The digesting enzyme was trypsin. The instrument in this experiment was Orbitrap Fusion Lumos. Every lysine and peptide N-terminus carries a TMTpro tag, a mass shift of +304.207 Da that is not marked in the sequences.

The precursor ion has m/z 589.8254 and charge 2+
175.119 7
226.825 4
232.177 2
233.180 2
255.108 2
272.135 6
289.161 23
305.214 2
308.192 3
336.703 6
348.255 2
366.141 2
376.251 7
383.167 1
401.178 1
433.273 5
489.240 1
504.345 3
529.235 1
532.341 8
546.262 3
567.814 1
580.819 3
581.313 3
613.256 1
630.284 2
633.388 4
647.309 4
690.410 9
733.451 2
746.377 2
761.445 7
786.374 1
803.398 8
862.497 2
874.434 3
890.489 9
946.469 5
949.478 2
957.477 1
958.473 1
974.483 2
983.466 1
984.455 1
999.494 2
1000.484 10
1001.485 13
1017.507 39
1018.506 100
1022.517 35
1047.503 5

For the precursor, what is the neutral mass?
Computed: 1177.636 Da. Method: (m/z − 1.00728) × 2.

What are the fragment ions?
175.119  y1+
289.161  y2+
489.240  y4+
546.262  y5+
647.309  y6+
746.377  y7+
803.398  y8+
376.251  b1+
433.273  b2+
532.341  b3+
633.388  b4+
690.410  b5+
761.445  b6+
890.489  b7+
272.135  y2-NH3+
401.178  y3-NH3+
529.235  y5-NH3+
630.284  y6-NH3+
786.374  y8-NH3+
348.255  a1+
504.345  a3+
733.451  a6+
862.497  a7+
580.819  p-H2O++
581.313  p-NH3++
305.214  cleaved tag

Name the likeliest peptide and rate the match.
AGVTGAENR - confident